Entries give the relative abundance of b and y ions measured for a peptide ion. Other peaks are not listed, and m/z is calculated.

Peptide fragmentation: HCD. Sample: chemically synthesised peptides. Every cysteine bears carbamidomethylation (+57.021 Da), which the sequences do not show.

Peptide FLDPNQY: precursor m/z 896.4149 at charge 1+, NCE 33
182.081 9 y1
261.160 14 b2
310.140 40 y2
376.187 29 b3
424.183 17 y3
521.235 100 y4
587.282 18 b5
636.262 12 y5
715.341 22 b6

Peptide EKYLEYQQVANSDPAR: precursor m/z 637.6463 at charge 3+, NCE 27
175.119 4 y1
258.145 4 b2
330.159 2 y6++
343.209 50 y3
365.678 2 y7++
415.212 2 y8++
421.208 5 b3
458.236 9 y4
477.732 5 b7++
479.241 2 y9++
534.292 7 b4
541.761 15 b8++
543.270 1 y10++
545.268 23 y5
591.295 5 b9++
624.802 2 y11++
626.814 1 b10++
659.311 61 y6
663.335 10 b5
730.348 100 y7
826.398 7 b6
827.397 2 y14++
829.416 27 y8
954.457 10 b7
957.475 13 y9
1082.515 17 b8
1085.533 1 y10
1181.584 4 b9
1252.621 1 b10

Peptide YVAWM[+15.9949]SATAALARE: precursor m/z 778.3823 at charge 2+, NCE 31
263.139 66 b2
334.176 45 b3
375.199 15 y3
488.283 4 y4
518.758 6 y10++
520.255 10 b4
559.320 23 y5
611.798 15 y11++
630.357 27 y6
647.316 3 y12++
667.291 7 b5
696.851 1 y13++
731.405 48 y7
802.442 30 y8
889.474 100 y9
1036.509 53 y10
1222.589 20 y11
1293.626 34 y12

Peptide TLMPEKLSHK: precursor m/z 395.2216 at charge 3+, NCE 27
147.113 17 y1
215.139 31 b2
284.172 4 y2
306.695 1 y5++
371.204 7 y3
419.743 100 y7++
484.288 10 y4
485.263 98 y8++
541.805 13 y9++
612.383 12 y5
741.425 11 y6
838.478 40 y7

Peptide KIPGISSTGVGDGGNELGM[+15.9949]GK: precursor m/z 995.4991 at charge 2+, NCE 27
204.134 3 y2
242.186 2 b2
408.191 5 y4
509.345 3 b5
521.275 3 y5
874.910 100 y19++
878.404 10 y9
931.452 8 y20++
940.546 3 b10
1050.452 10 y11
1112.595 5 b12
1206.542 5 y13
1307.590 2 y14
1394.622 2 y15
1481.654 5 y16
1748.812 3 y19

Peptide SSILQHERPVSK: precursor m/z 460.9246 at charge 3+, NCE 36
147.113 15 y1
175.071 23 b2
234.145 30 y2
288.155 6 b3
358.208 2 y6++
426.738 71 y7++
430.266 17 y4
490.767 15 y8++
547.309 66 y9++
586.367 25 y5
603.851 15 y10++
647.367 9 y11++
715.410 47 y6
852.469 100 y7
980.527 28 y8
1093.611 10 y9

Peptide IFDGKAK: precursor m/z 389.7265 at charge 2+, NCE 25
147.113 23 y1
218.150 6 y2
261.160 21 b2
333.184 9 y6++
403.266 17 y4
518.293 97 y5
561.303 12 b5
632.340 17 b6
665.362 100 y6

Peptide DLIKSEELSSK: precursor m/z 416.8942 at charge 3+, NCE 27
147.113 13 y1
217.634 4 y4++
229.118 25 b2
234.145 13 y2
279.168 1 b5++
321.177 40 y3
342.202 2 b3
434.261 25 y4
454.240 65 y8++
510.782 82 y9++
563.304 12 y5
567.324 3 y10++
686.372 5 b6
692.346 8 y6
779.378 100 y7
815.415 7 b7
907.473 12 y8

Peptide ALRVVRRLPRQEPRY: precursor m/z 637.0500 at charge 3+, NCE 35
182.081 10 y1
185.128 2 b2
341.230 7 b3
348.237 1 b6++
426.288 6 b7++
435.235 100 y3
473.249 5 y7++
482.830 2 b8++
529.791 3 y8++
564.278 2 y4
607.841 3 y9++
673.436 27 b11++
692.336 5 y5
695.468 3 b6
737.958 33 b12++
784.960 5 y12++
786.484 3 b13++
1058.574 2 y8

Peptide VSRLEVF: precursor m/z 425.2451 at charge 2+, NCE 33
166.086 59 y1
265.155 4 y2
293.171 2 b5++
343.209 7 b3
456.293 3 b4
585.336 100 b5
663.382 3 y5
684.404 23 b6
750.414 15 y6

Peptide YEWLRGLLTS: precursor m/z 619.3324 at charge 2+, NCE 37
106.050 13 y1
207.098 51 y2
293.113 28 b2
320.182 1 y3
403.203 2 b6++
459.745 1 b7++
479.193 7 b3
592.277 1 b4
646.388 16 y6
748.378 13 b5
759.472 29 y7
805.399 18 b6
918.483 50 b7
945.552 100 y8
1031.567 37 b8
1074.594 21 y9
1132.615 2 b9

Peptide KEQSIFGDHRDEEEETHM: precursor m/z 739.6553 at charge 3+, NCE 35
150.058 8 y1
258.145 16 b2
287.117 100 y2
386.203 12 b3
388.165 30 y3
473.235 6 b4
517.208 6 y4
586.320 8 b5
646.250 6 y5
656.765 69 y10++
721.837 3 b12++
742.789 6 y12++
786.358 8 b13++
790.409 3 b7
816.323 11 y13++
850.879 9 b14++
872.865 5 y14++
905.436 20 b8
915.400 19 b15++
916.381 9 y15++
965.924 9 b16++
980.411 8 y16++
1019.362 5 y8
1044.932 9 y17++

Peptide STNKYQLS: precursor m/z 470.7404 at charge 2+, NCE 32
106.050 47 y1
189.087 66 b2
219.134 39 y2
297.648 4 b5++
303.130 7 b3
347.193 3 y3
361.677 10 b6++
431.225 26 b4
510.256 3 y4
594.288 46 b5
638.351 14 y5
722.347 100 b6
752.394 42 y6
835.431 11 b7